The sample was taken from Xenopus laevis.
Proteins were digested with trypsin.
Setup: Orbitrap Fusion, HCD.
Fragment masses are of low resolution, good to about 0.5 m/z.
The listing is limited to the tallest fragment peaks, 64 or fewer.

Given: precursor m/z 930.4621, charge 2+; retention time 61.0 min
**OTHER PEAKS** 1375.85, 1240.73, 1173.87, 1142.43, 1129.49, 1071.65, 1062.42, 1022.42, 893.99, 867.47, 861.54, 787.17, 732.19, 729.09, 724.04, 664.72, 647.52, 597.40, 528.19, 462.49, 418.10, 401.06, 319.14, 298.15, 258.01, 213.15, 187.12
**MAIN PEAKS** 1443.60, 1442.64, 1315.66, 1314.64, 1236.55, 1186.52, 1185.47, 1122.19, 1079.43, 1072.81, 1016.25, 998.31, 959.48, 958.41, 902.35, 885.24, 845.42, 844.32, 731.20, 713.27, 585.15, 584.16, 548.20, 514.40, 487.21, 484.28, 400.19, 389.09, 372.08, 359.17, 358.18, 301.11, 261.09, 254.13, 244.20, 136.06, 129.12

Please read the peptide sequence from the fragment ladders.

The neutral mass is 1858.910 Da for the 2+ precursor at m/z 930.4621.

y series from the C-terminal end, starting value H2O + H+ (19.018):
y(n) 261.09: +242.07 = a gap that could be E + L/I, or K/Q + N
y(n) 358.18: +97.09 = P
y(n) 487.21: +129.03 = E
y(n) 584.16: +96.95 = P
y(n) 731.20: +147.04 = F
y(n) 844.32: +113.12 = L/I
y(n) 958.41: +114.09 = N
y(n) 1071.65: +113.24 = L/I
y(n) 1185.47: +113.82 = N
y(n) 1314.64: +129.17 = E
y(n) 1442.64: +128.00 = K/Q
The last y ion falls 417.28 short of MH+, which corresponds to residues not identified by this step

For the b series, read from the N-terminus and start from a proton (1.007):
b(n) 319.14: +318.13 = residues not identified by this step
b(n) 418.10: +98.96 = V
b(n) 902.35: +484.25 = residues not identified by this step
b(n) 1016.25: +113.90 = N
b(n) 1129.49: +113.24 = L/I

What the steps support is [318.13]V(K/Q)ENLNLFPEP[242.07]; they leave the rest open. Leu and Ile weigh the same, so both are written L.

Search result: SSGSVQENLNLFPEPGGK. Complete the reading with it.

SSGS accounts for the 318.13 gap (calc. 318.118).
GGK accounts for the 242.07 gap (calc. 242.138).
The whole peptide comes to 1858.906 Da, against 1858.910 measured.

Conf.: 0.99
Peaks accounted for: 129.12 y1-18, 187.12 y2-17, 261.09 y3, 301.11 b4-18, 319.14 b4, 358.18 y4, 359.17 y4+i, 400.19 b5-18, 418.10 b5, 487.21 y5, 528.19 b6-18, 584.16 y6, 585.15 y6+i, 731.20 y7, 732.19 y7+i, 844.32 y8, 885.24 b9-17, 902.35 b9, 958.41 y9, 959.48 y9+i, 998.31 b10-18, 1016.25 b10, 1071.65 y10, 1129.49 b11, 1185.47 y11, 1314.64 y12, 1442.64 y13, 1443.60 y13+i